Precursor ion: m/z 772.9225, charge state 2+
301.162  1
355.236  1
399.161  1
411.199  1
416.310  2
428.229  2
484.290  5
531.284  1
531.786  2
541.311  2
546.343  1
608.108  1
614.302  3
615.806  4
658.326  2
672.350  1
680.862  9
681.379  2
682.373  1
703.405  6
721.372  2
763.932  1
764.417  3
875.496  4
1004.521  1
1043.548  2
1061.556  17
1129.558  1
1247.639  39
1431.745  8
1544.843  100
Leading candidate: LAIWGQ[Deamidated]TATGELKR (secure)
Mods: deamidation on Q6 | Bond coverage: 8 of 13 | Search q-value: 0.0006 | From protein: TonB-dependent receptor (CCNA_01859, A0A0H3C8C8) | Position in protein: 501-514 | Measured neutral mass: 1543.830 Da | Residues the ladder does not order: T7-A8, T9-E11, L12-R14
Peaks accounted for:
1544.843 → p
1247.639 → y11
1061.556 → y10
680.862 → y12^2
1431.745 → y13
703.405 → y6
484.290 → b4
875.496 → y8
615.806 → y11-NH3^2
764.417 → p-NH3^2
541.311 → b5
428.229 → int. AIWG
1043.548 → y10-H2O
531.284 → y10^2
1004.521 → y9
1129.558 → b11
763.932 → p-H2O^2
672.350 → y12-NH3^2

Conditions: Species: Caulobacter vibrioides NA1000. Experimental condition: strain: NA1000; medium: PYE. Protease used: trypsin. These spectra were measured on timsTOF Pro.